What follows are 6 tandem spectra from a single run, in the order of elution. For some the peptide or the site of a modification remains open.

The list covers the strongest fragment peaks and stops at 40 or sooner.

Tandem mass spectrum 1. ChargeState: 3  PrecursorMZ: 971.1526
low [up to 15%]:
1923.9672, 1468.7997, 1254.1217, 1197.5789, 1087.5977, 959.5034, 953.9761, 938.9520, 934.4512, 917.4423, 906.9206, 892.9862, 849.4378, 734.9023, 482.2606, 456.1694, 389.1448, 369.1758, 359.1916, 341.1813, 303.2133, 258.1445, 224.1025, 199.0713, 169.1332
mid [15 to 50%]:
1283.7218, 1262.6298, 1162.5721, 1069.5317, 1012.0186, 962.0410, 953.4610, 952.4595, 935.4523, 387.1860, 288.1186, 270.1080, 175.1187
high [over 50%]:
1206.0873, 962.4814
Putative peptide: ESAVLSWDVPENDGGAPVKNYHIEKR as its M+1 isotope (0.99)
PTMs: none; Formula: C128H196N36O42; Share of listed intensity explained: 74%; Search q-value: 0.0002; Species: Homo sapiens; Residues whose order the peaks leave open: E1-A3, P10-E11, N12-D13, G14-A16, P17-V18, N20-E24
Fragment annotation: y1 = 175.1187; b2-H2O = 199.0713; int(EK) = 258.1445; b3-H2O = 270.1080; b3 = 288.1186; y2 = 303.2133; a4 = 359.1916; b4-H2O = 369.1758; b4 = 387.1860; int(SWD) = 389.1448; int(PEND) = 456.1694; b5-H2O = 482.2606; y13++ = 734.9023; y15++ = 849.4378; y17-NH3++ = 953.9761; y7 = 959.5034; y17++ = 962.4814; y18++ = 1012.0186; y19++ = 1069.5317; y8 = 1087.5977; y20++ = 1162.5721; y21-NH3++ = 1197.5789; y21++ = 1206.0873; y22-NH3++ = 1254.1217; y22++ = 1262.6298; y10 = 1283.7218; y13 = 1468.7997; y17 = 1923.9672

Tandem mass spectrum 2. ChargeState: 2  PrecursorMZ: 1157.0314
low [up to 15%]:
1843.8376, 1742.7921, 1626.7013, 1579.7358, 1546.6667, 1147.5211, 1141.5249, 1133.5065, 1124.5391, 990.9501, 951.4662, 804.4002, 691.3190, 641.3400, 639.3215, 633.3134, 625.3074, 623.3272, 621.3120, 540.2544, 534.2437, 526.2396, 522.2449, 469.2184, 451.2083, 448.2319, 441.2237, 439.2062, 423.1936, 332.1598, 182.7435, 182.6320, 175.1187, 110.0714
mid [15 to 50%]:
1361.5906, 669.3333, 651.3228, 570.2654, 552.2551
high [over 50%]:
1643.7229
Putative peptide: VEGHFVPEFKESDAM[Oxidation]FAAER as its M+1 isotope (0.40)
Fragment annotation: imm. H = 110.0714; y1 = 175.1187; b4 = 423.1936; int(GHFV) = 441.2237; b5-H2O = 552.2551; b5 = 570.2654; a6 = 641.3400; b6-H2O = 651.3228; b6 = 669.3333; parent-H2O++ = 1147.5211; y13 = 1546.6667; y14-CH4SO = 1579.7358; y14-NH3 = 1626.7013; y14 = 1643.7229; y15 = 1742.7921

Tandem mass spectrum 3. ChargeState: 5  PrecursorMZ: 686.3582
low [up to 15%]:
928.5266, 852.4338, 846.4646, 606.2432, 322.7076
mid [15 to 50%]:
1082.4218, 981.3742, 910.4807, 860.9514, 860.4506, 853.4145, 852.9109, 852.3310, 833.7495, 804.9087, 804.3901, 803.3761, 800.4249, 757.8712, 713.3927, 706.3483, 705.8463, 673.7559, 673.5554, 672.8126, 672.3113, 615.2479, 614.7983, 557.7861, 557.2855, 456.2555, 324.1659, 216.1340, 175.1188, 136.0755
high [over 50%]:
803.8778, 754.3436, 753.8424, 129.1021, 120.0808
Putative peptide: TRGTTPVSKPLEDIEARPDM[Oxidation]QLESDLKLDR as its M+1 isotope (0.55)
Fragment annotation: y1 = 175.1188; y5++ = 322.7076; b7 = 713.3927; b8 = 800.4249; y21+++ = 833.7495; y7 = 846.4646; b9 = 928.5266

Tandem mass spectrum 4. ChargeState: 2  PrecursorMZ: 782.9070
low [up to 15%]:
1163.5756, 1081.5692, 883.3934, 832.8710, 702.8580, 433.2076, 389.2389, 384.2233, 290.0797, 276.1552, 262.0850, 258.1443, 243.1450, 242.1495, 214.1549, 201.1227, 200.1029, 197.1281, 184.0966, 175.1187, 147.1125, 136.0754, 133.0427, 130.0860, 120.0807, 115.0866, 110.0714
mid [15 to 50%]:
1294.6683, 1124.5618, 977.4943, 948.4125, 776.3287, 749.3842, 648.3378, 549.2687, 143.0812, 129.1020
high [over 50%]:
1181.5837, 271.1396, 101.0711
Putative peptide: AAQLGFK[Succinyl]TVC[Carbamidomethyl]IEK (0.90)
PTMs: succinylation on K7 and carbamidomethylation on C10; Formula: C69H113N17O22S; Precursor mass error: +1.8 ppm; Share of listed intensity explained: 84%; Species: Homo sapiens; Residues whose order the peaks leave open: none
Fragment annotation: imm. Q = 101.0711; a2 = 115.0866; imm. F = 120.0807; y1-H2O = 129.1020; y1-NH3 = 130.0860; imm. C(cam) = 133.0427; b2 = 143.0812; y1 = 147.1125; int(AQ) = 200.1029; int(TV) = 201.1227; int(QL-CO) = 214.1549; int(QL) = 242.1495; a3 = 243.1450; y2-H2O = 258.1443; b3 = 271.1396; y2 = 276.1552; b4 = 384.2233; y3 = 389.2389; int(GFK[Succinyl]) = 433.2076; y4 = 549.2687; y5 = 648.3378; y11-H2O++ = 702.8580; y6 = 749.3842; y7 = 977.4943; y8 = 1124.5618; y9-H2O = 1163.5756; y9 = 1181.5837; y10 = 1294.6683

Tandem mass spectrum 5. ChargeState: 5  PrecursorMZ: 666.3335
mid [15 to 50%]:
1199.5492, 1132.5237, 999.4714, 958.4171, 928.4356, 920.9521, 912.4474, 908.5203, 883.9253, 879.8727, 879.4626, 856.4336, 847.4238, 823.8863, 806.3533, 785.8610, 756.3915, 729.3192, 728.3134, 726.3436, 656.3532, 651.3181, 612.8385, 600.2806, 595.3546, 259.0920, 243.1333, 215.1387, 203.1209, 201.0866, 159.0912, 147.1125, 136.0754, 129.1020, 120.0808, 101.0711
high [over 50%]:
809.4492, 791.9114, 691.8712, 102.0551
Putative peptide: no peptide assigned

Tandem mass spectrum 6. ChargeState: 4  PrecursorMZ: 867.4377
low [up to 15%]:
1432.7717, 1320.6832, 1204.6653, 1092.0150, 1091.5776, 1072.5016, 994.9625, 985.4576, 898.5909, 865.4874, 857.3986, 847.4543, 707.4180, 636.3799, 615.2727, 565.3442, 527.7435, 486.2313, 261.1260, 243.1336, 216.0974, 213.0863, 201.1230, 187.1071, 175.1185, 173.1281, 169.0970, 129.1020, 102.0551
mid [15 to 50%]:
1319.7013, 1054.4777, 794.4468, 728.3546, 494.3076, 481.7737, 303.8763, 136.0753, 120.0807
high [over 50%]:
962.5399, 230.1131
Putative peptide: AASQQEIEQSIETLNM[Oxidation]LMLDLEPASAAAPLHK as its M+1 isotope (0.55); else AASQQEIEQSIETLNMLM[Oxidation]LDLEPASAAAPLHK as its M+1 isotope (0.40)
Species: Homo sapiens
Fragment annotation (best match): imm. E = 102.0551; y1-H2O = 129.1020; int(PA) = 169.0970; int(SI-CO) = 173.1281; int(SI) = 201.1230; int(SQ) = 216.0974; b3 = 230.1131; int(EI) = 243.1336; int(M[Oxidation]L) = 261.1260; y10++ = 481.7737; b5 = 486.2313; y4 = 494.3076; y5 = 565.3442; b6 = 615.2727; y6 = 636.3799; y7 = 707.4180; b7 = 728.3546; y8 = 794.4468; b8 = 857.3986; y9 = 865.4874; y10 = 962.5399; b9 = 985.4576; b10-H2O = 1054.4777; y11 = 1091.5776; y12 = 1204.6653; y13 = 1319.7013; y14 = 1432.7717

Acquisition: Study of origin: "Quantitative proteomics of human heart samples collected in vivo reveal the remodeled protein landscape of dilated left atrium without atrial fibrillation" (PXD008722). Sample origin: Homo sapiens. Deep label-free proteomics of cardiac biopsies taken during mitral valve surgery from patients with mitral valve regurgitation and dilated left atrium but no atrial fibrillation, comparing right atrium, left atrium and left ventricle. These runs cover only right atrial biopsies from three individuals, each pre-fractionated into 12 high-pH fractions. Sample conditions: material: right atrium biopsy; clinical group: mitral valve regurgitation; fraction: 11. Proteins were subjected to digestion with trypsin. Measured on Q Exactive (HCD).